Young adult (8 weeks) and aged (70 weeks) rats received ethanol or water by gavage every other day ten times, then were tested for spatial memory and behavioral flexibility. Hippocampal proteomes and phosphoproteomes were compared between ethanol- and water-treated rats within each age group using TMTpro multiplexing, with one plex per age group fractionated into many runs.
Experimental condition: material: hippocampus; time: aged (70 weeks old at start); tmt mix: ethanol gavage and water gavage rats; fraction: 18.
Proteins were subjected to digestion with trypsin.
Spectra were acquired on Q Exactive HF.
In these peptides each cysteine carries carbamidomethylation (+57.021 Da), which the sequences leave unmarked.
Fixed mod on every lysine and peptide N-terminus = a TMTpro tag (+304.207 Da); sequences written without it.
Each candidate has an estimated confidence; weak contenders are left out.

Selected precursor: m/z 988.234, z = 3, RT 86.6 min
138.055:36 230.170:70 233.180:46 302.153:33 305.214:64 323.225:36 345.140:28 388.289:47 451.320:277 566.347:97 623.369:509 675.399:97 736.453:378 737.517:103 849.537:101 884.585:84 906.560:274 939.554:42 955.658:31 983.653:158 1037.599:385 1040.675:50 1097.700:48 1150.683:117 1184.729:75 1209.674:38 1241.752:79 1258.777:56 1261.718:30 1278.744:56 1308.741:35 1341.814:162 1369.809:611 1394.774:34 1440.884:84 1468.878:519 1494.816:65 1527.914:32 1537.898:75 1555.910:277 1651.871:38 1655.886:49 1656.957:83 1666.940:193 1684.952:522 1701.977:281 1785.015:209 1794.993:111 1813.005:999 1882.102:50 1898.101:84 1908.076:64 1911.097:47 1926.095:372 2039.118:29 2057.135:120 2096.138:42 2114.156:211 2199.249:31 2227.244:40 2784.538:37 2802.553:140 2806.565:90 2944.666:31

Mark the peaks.
302.153 IMG internal, 305.214 whole tag, 345.140 SEQ internal, 451.320 y1, 566.347 y2, 623.369 y3, 736.453 y4, 737.517 b1, 849.537 y5, 884.585 b2, 906.560 y6, 955.658 a3, 983.653 b3, 1037.599 y7, 1040.675 b4, 1097.700 b5, 1150.683 y8, 1184.729 b6, 1241.752 b7, 1261.718 y9-NH3, 1278.744 y9, 1341.814 a8, 1369.809 b8, 1440.884 a9, 1468.878 b9, 1494.816 y11, 1527.914 a10, 1537.898 b10-H2O, 1555.910 b10, 1656.957 a11, 1666.940 b11-H2O, 1684.952 b11, 1785.015 a12, 1794.993 b12-H2O, 1813.005 b12, 1898.101 a13, 1908.076 b13-H2O, 1926.095 b13, 2039.118 b14-H2O, 2057.135 b14, 2096.138 b15-H2O, 2114.156 b15, 2199.249 a16, 2227.244 b16

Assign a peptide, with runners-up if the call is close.
  KFVGGSGQVSEQIMGLLGDK (99%)

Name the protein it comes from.
Amine oxidase [flavin-containing] A (Maoa, P21396), residues 218 to 237.

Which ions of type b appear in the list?
b1, b2, b3, b4, b5, b6, b7, b8, b9, b10, b11, b12, b13, b14, b15 and b16.

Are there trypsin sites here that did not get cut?
The number of missed sites is 1: after K1.

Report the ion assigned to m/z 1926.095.
For m/z 1926.095, the assignment is b13: the first 13 residues (KFVGGSGQVSEQI), charge 1+.